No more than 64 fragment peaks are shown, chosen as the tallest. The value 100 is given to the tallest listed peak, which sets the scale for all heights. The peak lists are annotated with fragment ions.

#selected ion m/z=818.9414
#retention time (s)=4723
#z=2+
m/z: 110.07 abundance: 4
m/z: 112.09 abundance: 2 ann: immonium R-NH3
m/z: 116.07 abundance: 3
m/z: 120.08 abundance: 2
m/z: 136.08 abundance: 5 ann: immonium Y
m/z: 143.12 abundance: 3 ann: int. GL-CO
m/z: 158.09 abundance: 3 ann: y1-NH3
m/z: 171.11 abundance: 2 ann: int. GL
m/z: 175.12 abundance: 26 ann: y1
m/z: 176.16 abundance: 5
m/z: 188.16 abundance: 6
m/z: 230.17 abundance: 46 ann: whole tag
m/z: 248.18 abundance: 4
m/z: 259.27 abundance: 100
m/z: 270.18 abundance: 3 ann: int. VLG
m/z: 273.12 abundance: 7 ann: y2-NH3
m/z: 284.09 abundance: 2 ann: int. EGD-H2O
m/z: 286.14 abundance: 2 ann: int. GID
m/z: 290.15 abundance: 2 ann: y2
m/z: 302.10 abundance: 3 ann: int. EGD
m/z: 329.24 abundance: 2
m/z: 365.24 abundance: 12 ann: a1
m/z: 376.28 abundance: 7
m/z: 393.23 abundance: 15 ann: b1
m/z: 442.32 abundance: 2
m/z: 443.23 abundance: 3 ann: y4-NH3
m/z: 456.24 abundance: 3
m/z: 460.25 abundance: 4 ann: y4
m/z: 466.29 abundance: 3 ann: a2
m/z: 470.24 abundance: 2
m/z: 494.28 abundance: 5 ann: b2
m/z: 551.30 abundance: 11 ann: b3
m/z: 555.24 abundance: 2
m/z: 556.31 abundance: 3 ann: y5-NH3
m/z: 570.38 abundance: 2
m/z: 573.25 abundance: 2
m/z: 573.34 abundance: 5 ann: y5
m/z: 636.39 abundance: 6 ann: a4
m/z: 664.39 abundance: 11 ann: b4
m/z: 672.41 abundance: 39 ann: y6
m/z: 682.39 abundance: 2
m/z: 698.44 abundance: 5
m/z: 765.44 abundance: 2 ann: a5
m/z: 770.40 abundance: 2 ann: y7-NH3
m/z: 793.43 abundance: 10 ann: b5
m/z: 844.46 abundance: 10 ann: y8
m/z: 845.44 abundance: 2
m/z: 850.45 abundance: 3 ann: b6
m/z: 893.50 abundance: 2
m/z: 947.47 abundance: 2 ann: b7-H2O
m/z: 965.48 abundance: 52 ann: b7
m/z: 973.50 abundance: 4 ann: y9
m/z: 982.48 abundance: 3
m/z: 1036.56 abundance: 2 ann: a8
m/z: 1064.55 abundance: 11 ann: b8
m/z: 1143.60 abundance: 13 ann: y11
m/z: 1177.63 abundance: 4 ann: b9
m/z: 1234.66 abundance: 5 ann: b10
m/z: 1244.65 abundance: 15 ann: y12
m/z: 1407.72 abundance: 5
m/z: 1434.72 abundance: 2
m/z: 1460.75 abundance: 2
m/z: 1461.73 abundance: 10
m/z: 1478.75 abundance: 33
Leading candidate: (+229.16)-YTGLEGDVLGIDR (prob. 0.99)
Molecular formula: C69[13C]4H118N17[15N]O24
Calculated mass: 1635.8671 Da
Precursor mass error: +0.7 ppm
Intensity explained: 63%
Cleavages seen: 12 of 12
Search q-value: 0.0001
Neutral mass: 1635.868 Da
Residues whose order the peaks leave open: none

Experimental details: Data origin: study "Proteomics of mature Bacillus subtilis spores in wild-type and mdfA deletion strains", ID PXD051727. The sample was prepared from Bacillus subtilis PY79. Experimental condition: strain: PY79; material: mature spores; extract: high pH reversed-phase peptide fraction; fraction: 3. The enzyme used for digestion was trypsin. These spectra were measured on Orbitrap Fusion.